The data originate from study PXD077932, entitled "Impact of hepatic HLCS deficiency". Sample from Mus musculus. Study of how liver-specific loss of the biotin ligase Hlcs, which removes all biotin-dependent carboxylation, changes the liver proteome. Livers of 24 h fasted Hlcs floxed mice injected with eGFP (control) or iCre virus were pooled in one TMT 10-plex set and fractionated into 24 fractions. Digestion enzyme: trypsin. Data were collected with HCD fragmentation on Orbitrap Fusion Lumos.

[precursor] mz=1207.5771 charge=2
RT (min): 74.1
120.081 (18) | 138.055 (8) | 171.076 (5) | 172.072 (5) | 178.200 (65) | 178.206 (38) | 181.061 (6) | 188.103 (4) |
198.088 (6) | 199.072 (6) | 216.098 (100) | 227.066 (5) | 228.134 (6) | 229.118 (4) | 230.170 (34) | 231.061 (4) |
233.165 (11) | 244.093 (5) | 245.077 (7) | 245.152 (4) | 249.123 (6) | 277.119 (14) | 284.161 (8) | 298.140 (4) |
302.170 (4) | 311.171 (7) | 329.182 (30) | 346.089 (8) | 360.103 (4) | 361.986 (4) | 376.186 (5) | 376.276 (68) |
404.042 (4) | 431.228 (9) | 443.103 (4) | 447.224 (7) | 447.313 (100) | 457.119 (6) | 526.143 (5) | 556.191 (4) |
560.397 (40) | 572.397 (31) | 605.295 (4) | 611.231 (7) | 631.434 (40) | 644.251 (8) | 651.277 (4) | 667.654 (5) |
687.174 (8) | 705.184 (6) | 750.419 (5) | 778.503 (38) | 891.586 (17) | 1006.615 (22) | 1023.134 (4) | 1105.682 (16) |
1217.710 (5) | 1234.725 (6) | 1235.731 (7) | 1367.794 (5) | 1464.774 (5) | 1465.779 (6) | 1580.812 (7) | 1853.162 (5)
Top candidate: TNLFEDDDDDEVDLFAIAK[+229.1629]
Confidence: 99%
Modifications: a TMT 6/10/11-plex tag on K19; Formula: C103[13C]4H161N22[15N]O40; Theoretical neutral mass: 2413.1376 Da; Precursor mass error: +0.9 ppm; Intensity explained: 69%; Bonds covered: 13 of 18; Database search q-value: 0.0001; From protein: WASH complex subunit 2 (Washc2, Q6PGL7); Residues whose order the peaks leave open: T1-N2, F4-E5
Explained peaks: Imm-F = 120.08; a2 = 188.10; b2-H2O = 198.09; b2-NH3 = 199.07; b2 = 216.10; internal-ED-H2O = 227.07; internal-NL = 228.13; internal-EV = 229.12; tag ion = 230.17; internal-DD = 231.06; internal-ED = 245.08; internal-FE-CO = 249.12; internal-FE = 277.12; b3-H2O = 311.17; b3 = 329.18; internal-DDD = 346.09; internal-EDD = 360.10; internal-DLF = 376.19; y1 = 376.28; internal-DLFA = 447.22; y2 = 447.31; y3 = 560.40; b5 = 605.30; y4 = 631.43; y5 = 778.50; y6 = 891.59; y7 = 1006.62; y8 = 1105.68; y9 = 1234.73; y9 isotope = 1235.73; y11 = 1464.77; y11 isotope = 1465.78